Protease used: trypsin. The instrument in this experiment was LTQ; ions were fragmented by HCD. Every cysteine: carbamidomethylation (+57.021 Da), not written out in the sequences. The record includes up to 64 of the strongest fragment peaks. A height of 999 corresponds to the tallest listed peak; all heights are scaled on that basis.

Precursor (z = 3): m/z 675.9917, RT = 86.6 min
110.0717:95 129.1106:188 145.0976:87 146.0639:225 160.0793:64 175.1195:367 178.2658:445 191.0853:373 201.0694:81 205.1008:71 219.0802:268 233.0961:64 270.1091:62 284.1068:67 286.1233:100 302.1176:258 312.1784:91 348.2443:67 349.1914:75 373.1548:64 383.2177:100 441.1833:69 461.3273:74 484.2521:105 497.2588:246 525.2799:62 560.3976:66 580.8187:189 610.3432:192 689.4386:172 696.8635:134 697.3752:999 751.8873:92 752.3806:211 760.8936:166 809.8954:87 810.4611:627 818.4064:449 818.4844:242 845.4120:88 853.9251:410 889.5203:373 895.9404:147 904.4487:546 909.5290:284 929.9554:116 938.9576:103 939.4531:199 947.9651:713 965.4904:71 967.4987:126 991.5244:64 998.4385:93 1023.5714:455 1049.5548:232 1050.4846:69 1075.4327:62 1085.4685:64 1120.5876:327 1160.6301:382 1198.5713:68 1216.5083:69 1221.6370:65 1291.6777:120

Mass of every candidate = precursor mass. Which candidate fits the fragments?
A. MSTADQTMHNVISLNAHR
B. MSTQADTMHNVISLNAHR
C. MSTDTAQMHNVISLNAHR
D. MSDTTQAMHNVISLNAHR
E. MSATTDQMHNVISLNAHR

Option: A; peptide: MSTADQTMHNVISLNAHR. Ion types: b and y; matched: 21 for A, 19 for B, 18 for C, 17 for D and 18 for E.

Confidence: confident
Fragment assignments:
110.0717	immonium H
175.1195	y1
191.0853	a2
201.0694	b2-18
205.1008	int. TM-28
219.0802	b2
233.0961	int. TM
302.1176	b3-18
312.1784	y2
349.1914	y6^2+
373.1548	b4-18
383.2177	y3
497.2588	y4
580.8187	y10^2+
610.3432	y5
696.8635	y12^2+
697.3752	y6
751.8873	y13-18^2+
752.3806	y13-17^2+
760.8936	y13^2+
809.8954	y14-17^2+
810.4611	y7
818.4064	y14^2+
845.4120	y15-17^2+
853.9251	y15^2+
895.9404	y16-17^2+
904.4487	y16^2+
909.5290	y8
938.9576	y17-18^2+
939.4531	y17-17^2+
947.9651	y17^2+
1023.5714	y9
1160.6301	y10
1216.5083	b11
1291.6777	y11